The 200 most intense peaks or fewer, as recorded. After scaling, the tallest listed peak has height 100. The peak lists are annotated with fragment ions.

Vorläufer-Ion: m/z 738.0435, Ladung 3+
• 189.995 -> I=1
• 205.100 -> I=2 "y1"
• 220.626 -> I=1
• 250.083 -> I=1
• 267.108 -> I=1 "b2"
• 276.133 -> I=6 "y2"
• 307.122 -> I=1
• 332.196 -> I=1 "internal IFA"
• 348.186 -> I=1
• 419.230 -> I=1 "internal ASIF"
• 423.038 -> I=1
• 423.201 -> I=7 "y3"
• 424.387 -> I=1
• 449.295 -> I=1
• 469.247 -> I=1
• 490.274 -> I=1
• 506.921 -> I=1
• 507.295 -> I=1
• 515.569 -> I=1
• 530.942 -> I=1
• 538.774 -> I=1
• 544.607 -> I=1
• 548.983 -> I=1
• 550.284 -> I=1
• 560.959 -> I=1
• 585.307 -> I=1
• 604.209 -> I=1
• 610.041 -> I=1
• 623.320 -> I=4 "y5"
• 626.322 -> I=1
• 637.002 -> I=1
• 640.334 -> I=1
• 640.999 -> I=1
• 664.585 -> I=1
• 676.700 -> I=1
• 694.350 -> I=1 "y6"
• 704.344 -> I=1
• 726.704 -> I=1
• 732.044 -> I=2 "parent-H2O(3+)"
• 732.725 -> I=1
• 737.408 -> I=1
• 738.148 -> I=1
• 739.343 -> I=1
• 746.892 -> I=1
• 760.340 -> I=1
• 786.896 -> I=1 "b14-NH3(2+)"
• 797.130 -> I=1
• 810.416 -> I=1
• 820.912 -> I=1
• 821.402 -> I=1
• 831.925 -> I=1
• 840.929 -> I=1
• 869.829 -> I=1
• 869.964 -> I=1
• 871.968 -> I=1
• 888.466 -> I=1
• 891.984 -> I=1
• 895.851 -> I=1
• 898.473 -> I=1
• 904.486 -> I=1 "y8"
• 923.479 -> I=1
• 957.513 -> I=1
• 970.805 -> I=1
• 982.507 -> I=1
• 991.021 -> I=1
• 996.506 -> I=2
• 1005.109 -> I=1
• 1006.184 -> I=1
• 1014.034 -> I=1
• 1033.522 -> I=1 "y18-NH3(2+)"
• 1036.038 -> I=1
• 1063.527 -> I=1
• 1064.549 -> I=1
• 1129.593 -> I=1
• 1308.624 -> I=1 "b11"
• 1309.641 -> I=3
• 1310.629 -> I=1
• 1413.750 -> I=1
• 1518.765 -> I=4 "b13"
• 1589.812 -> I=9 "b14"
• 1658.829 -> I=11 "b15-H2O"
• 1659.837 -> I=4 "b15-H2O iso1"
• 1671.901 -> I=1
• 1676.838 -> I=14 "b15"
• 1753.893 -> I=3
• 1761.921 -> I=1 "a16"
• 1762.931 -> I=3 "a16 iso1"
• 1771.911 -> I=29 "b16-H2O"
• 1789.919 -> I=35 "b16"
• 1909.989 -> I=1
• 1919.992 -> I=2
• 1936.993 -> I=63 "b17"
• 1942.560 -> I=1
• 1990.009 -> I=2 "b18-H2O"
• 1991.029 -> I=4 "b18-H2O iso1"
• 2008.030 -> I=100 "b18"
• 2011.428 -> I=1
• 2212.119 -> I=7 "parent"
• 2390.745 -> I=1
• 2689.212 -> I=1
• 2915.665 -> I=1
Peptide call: EHQK[+72.0211]GRPTSTNPIASIFAW
Probability: 0.40
Close rivals: another sequence or form - 0.60
Measured neutral mass: 2211.109 Da

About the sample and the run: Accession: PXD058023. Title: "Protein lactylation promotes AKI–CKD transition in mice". Sample from Mus musculus. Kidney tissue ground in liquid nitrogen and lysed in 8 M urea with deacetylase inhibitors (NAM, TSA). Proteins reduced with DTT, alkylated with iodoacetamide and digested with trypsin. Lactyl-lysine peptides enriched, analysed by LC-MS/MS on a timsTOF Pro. Sample details: material: kidney. Enzyme used for proteolysis: trypsin. For these measurements the instrument was timsTOF Pro. Peaks come from MaxQuant's processed lists, in which most multiply charged fragments are given as 1+.